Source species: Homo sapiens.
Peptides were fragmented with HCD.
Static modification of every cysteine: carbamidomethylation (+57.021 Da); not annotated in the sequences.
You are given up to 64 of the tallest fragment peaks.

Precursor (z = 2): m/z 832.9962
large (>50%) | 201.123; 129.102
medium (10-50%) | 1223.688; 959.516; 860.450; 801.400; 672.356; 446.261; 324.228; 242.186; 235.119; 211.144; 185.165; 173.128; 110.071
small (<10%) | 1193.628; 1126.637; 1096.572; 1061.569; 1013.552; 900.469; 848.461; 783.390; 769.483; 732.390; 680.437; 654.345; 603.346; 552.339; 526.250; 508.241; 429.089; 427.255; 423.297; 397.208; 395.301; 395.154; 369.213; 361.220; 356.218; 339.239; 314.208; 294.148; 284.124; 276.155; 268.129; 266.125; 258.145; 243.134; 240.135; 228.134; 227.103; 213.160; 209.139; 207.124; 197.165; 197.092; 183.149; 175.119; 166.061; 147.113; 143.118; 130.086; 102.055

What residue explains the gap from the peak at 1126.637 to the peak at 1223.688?
That is a gap of 97.051, so it matches proline (P) (residue mass 97.053).

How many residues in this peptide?
15 amino acid residues.

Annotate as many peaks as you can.
147.113 → y1
276.155 → y2
446.261 → y4
672.356 → y6
801.400 → y7
900.469 → y8
1013.552 → y9
1126.637 → y10
1223.688 → y11
201.123 → b2
314.208 → b3
129.102 → y1-H2O
130.086 → y1-NH3
258.145 → y2-H2O
654.345 → y6-H2O
783.390 → y7-H2O
603.346 → y11-H2O^2
173.128 → a2
284.124 → int(PEG)
324.228 → int(PLL)
339.239 → int(IKP)
397.208 → int(PEGL)
423.297 → int(PLLV)
526.250 → int(PEGLE)
552.339 → int(PLLVE)
102.055 → Imm-E

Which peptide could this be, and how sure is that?
1. TVIKPLLVEPEGLEK | secure

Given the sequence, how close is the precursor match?
The deviation from the calculated m/z of 832.9953 is +1.1 ppm.